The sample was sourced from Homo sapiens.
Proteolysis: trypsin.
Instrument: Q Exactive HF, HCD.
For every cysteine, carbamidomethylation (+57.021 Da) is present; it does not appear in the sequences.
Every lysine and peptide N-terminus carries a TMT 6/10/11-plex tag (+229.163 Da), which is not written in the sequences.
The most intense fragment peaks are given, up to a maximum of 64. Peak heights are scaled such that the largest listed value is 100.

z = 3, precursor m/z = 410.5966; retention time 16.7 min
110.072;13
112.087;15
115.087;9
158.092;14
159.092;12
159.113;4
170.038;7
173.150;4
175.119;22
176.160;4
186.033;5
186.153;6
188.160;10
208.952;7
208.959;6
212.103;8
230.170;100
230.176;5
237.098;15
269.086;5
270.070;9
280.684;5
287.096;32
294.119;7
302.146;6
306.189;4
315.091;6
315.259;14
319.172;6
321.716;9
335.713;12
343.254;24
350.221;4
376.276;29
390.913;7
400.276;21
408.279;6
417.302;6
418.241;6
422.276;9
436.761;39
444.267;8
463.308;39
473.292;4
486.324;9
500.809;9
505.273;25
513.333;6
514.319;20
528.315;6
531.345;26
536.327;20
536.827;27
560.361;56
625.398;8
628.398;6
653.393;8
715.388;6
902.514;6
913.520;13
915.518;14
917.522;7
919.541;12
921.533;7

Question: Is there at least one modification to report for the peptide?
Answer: No, there is none to report.

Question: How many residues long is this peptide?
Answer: 7 residues long.

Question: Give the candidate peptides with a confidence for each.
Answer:
#1 LGNRPSK, firm, 99%

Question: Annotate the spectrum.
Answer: whole tag (230.17) | y3 (560.36) | y2 (463.31) | y1 (376.28) | b1 (343.25) | b2 (400.28) | b3 (514.32) | Imm-R-NH3 (112.09) | a1 (315.26) | b4 2+ (335.71) | a3 (486.32) | b4-NH3 (653.39) | y6 2+ (444.27) | y3 2+ (280.68) | y4-NH3 2+ (350.22)